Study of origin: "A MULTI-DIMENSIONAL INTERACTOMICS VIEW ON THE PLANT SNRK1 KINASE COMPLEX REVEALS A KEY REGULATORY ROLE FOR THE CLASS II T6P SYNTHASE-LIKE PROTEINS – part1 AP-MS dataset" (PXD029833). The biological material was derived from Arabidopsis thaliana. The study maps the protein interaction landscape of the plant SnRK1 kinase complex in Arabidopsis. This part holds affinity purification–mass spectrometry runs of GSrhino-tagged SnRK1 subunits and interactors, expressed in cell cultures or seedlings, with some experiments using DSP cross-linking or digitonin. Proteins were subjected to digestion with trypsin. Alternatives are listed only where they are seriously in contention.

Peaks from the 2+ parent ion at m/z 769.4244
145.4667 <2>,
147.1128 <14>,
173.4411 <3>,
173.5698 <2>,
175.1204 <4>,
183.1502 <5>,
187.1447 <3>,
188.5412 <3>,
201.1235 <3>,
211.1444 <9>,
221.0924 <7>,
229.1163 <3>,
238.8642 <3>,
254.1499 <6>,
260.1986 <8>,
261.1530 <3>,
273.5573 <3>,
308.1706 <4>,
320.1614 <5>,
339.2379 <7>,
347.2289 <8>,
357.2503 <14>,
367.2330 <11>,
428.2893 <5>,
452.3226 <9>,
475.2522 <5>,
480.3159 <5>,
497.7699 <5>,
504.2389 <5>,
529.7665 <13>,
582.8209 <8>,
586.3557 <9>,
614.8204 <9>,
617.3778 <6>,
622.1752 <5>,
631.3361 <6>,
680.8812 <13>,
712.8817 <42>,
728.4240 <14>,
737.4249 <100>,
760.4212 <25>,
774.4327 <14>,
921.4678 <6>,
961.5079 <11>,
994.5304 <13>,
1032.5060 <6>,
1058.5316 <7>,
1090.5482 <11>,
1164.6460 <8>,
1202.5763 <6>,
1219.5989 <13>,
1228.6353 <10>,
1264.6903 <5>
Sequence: LPVGIHM[Oxidation]GQIESIK (almost certain)
Modified residues: oxidation on M7; Monoisotopic mass: 1536.8334 Da; Precursor error: +0.6 ppm; Intensity explained: 69%; Cleavages seen: 11 of 13; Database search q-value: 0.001; Residues the ladder does not order: G8-Q9, I10-E11
Peaks accounted for: y1 = 147.1128 | a2 = 183.1502 | b2 = 211.1444 | PVG internal = 254.1499 | y2 = 260.1986 | GIH internal = 308.1706 | a4 = 339.2379 | y3 = 347.2289 | b4 = 367.2330 | a5 = 452.3226 | b9^2+ = 475.2522 | b5 = 480.3159 | y9-CH4SO^2+ = 497.7699 | y9^2+ = 529.7665 | y11-CH4SO^2+ = 582.8209 | y11^2+ = 614.8204 | b6 = 617.3778 | y13-CH4SO^2+ = 680.8812 | y13^2+ = 712.8817 | precursor-CH4SO^2+ = 737.4249 | precursor-H2O^2+ = 760.4212 | y7 = 774.4327 | y8 = 921.4678 | y9-CH4SO = 994.5304 | y9 = 1058.5316 | y11 = 1228.6353